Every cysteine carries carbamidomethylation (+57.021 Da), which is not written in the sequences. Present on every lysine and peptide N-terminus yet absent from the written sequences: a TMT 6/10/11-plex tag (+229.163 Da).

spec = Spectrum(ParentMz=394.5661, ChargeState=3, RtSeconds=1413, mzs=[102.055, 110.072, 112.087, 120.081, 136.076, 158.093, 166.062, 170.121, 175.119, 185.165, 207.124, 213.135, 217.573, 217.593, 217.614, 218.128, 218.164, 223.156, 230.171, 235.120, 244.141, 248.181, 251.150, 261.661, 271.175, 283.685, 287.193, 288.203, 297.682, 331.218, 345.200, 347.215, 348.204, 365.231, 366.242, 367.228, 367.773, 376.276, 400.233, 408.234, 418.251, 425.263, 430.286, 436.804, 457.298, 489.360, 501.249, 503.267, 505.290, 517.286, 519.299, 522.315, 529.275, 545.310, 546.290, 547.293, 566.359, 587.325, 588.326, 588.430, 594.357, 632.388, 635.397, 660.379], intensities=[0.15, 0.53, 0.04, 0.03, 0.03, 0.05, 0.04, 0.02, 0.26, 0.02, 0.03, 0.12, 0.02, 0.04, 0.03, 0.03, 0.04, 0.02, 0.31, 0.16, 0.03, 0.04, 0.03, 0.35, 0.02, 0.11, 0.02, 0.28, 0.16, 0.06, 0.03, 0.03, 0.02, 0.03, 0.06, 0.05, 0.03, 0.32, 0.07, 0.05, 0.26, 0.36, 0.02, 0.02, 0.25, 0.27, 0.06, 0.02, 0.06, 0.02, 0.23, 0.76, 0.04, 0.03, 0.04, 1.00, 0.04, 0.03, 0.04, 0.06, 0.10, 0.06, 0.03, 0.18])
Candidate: TSELPHLR, 99%
Formula: C49[13C]4H89N14[15N]O15; Backbone bonds with an ion: 7 of 7; Source protein: Unconventional myosin-Va (Myo5a, Q9QYF3); Taxon: Rattus norvegicus
Fragment matches: 102.055 (imm(E)) | 110.072 (imm(H)) | 112.087 (imm(R-NH3)) | 158.093 (y1-NH3) | 175.119 (y1) | 207.124 (internal PH-CO) | 213.135 (y3 2+) | 223.156 (internal HL-CO) | 230.171 (whole tag) | 235.120 (internal PH) | 251.150 (internal HL) | 261.661 (y4 2+) | 271.175 (y2-NH3) | 288.203 (y2) | 331.218 (b1) | 348.204 (internal LPH) | 408.234 (y3-NH3) | 418.251 (b2) | 425.263 (y3) | 505.290 (y4-NH3) | 519.299 (a3) | 522.315 (y4) | 547.293 (b3) | 635.397 (y5) | 660.379 (b4)

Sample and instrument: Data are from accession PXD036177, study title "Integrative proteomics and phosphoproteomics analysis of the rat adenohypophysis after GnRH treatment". The biological source of the sample is Rattus norvegicus. Experimental condition: material: adenohypophysis; multiplexed conditions: negative control and GnRH (gonadorelin) treated. Cleaved with trypsin. Spectra were recorded on Q Exactive HF using HCD fragmentation.